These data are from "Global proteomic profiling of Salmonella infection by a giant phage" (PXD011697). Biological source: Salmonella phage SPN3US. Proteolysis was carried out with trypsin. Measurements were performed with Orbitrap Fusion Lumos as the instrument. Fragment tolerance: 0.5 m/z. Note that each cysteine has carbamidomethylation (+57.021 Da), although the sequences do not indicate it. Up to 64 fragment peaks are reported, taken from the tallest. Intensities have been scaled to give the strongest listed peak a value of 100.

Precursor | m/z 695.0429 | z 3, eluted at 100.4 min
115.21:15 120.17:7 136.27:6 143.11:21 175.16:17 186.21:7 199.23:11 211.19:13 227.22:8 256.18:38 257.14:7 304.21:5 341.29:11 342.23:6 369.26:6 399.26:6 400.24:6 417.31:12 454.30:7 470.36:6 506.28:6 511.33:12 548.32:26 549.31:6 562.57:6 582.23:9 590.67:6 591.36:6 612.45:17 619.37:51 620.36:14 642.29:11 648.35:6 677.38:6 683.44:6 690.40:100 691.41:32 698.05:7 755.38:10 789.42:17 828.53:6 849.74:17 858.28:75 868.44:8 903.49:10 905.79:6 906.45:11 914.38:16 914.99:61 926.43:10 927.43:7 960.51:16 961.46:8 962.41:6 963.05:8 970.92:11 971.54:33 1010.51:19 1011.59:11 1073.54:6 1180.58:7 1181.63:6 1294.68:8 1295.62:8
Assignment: AALISRPWDLGNVAAMLER
Assignment confidence: secure, 99%
Elemental formula: C92H151N27O26S; Precursor error: +1.2 ppm; Matched intensity: 65%; Observed mass: 2082.107 Da; Residues the ladder does not order: S5-R6, P7-D9
Peaks accounted for:
115.21 15 a2
120.17 7 ?
136.27 6 ?
143.11 21 b2
175.16 17 y1
186.21 7 ?
199.23 11 ?
211.19 13 ?
227.22 8 ?
256.18 38 b3
257.14 7 ?
304.21 5 y2
341.29 11 a4
342.23 6 ?
369.26 6 b4
399.26 6 y3-H2O
400.24 6 y3-NH3
417.31 12 y3
454.30 7 ?
470.36 6 ?
506.28 6 ?
511.33 12 ?
548.32 26 y4
549.31 6 y4 isotope
562.57 6 b10++
582.23 9 ?
590.67 6 ?
591.36 6 ?
612.45 17 b6
619.37 51 y5
620.36 14 y5 isotope
642.29 11 ?
648.35 6 ?
677.38 6 ?
683.44 6 ?
690.40 100 y6
691.41 32 y6 isotope
698.05 7 ?
755.38 10 ?
789.42 17 y7
828.53 6 ?
849.74 17 ?
858.28 75 y15++
868.44 8 ?
903.49 10 y8
905.79 6 ?
906.45 11 ?
914.38 16 y16++
914.99 61 ?
926.43 10 ?
927.43 7 ?
960.51 16 y9
961.46 8 y9 isotope
962.41 6 ?
963.05 8 ?
970.92 11 y17++
971.54 33 ?
1010.51 19 b9
1011.59 11 b9 isotope
1073.54 6 y10
1180.58 7 b11
1181.63 6 b11 isotope
1294.68 8 b12
1295.62 8 b12 isotope